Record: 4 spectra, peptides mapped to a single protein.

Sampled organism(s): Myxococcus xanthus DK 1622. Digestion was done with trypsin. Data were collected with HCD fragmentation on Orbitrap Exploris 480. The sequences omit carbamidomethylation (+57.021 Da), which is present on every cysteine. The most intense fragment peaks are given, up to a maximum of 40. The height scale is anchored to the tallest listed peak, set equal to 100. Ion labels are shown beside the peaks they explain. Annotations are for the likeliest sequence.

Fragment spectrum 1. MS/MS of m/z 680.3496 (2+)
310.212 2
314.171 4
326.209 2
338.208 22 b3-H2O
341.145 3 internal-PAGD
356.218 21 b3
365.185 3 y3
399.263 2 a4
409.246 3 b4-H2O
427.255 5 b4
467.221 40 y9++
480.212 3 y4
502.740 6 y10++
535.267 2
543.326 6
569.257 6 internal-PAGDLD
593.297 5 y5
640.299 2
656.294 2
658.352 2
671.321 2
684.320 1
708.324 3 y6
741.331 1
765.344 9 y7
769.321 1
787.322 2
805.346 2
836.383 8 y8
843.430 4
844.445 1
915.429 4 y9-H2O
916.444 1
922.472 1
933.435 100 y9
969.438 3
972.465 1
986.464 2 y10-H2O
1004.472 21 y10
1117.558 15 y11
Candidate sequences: {"EILAPAGDLDSMK": 0.90}

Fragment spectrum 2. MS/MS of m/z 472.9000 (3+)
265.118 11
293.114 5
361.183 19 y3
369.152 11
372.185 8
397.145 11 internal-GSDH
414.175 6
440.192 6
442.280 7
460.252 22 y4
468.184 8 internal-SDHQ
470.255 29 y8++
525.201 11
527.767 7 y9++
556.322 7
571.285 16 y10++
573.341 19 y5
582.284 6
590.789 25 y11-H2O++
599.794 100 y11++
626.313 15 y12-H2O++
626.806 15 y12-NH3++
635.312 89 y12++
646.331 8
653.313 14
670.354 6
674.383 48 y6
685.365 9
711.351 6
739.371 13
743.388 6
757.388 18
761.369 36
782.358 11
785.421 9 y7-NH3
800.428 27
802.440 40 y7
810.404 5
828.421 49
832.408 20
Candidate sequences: {"FAGSDHQTLVEGR": 0.99}

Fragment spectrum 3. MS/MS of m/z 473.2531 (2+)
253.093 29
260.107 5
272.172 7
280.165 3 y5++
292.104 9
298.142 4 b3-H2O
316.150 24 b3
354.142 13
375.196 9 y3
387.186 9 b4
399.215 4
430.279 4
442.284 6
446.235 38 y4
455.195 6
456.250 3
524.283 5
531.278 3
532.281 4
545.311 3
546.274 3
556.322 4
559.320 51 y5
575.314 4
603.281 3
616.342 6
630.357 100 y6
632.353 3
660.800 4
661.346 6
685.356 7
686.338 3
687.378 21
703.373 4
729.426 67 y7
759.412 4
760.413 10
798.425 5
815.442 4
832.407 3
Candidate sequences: {"SEVALAEAR": 0.99}

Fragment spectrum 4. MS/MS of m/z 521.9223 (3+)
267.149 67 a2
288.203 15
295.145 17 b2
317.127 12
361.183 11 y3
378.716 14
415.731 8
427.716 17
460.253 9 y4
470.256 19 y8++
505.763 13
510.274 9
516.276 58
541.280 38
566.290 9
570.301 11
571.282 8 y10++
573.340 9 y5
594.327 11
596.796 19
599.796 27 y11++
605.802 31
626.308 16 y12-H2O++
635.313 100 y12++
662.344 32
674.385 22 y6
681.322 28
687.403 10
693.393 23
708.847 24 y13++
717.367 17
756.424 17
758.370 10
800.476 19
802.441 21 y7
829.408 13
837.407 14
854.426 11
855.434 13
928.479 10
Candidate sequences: {"FFAGSDHQTLVEGR": 0.99}

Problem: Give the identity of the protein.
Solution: Peptidase, U32 family (MXAN_5839, Q1D047).

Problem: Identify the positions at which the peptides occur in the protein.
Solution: EILAPAGDLDSMK (7-19), FFAGSDHQTLVEGR (298-311), FAGSDHQTLVEGR (299-311), SEVALAEAR (486-494).

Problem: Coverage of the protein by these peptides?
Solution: 4%, that is 36 of 878 residues.